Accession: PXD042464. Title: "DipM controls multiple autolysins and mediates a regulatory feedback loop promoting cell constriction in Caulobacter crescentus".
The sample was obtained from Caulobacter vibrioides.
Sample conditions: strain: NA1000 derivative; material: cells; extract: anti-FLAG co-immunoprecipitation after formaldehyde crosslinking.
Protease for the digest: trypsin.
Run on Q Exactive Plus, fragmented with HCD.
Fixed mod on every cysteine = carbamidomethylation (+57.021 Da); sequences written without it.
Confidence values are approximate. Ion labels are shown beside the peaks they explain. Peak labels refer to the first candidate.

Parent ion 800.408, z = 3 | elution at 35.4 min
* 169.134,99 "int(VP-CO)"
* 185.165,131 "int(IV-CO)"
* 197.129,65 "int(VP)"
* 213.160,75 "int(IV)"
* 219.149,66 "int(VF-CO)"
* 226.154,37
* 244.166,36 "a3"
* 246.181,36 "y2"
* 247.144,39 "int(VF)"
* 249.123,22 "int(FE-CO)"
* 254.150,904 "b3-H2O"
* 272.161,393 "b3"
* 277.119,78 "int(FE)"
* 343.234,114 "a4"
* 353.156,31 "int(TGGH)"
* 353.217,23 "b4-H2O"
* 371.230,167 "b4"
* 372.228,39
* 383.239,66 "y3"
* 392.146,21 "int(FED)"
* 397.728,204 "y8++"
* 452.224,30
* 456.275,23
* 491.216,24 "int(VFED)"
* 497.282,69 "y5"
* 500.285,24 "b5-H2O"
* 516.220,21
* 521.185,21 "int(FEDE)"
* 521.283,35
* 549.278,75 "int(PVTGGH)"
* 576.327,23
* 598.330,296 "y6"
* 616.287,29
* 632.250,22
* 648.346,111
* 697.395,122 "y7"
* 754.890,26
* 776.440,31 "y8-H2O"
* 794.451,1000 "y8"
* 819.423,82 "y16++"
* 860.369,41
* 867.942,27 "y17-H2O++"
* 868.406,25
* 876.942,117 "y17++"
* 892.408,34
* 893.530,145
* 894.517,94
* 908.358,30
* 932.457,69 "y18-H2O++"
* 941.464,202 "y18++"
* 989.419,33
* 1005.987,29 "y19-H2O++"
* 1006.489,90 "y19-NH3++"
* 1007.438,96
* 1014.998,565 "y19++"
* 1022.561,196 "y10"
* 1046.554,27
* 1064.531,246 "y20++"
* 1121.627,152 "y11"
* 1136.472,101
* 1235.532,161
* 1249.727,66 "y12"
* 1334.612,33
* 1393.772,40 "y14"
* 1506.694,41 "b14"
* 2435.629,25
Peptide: GTIVFEDEDGSKVEVPVTGGHVK 99%
Explained intensity: 83%
Bonds covered: 16 of 22
Taxon: Caulobacter vibrioides
Neutral mass: 2398.202 Da
Order taken from the database: G1-I3, E8-D9, G10-S11, V22-K23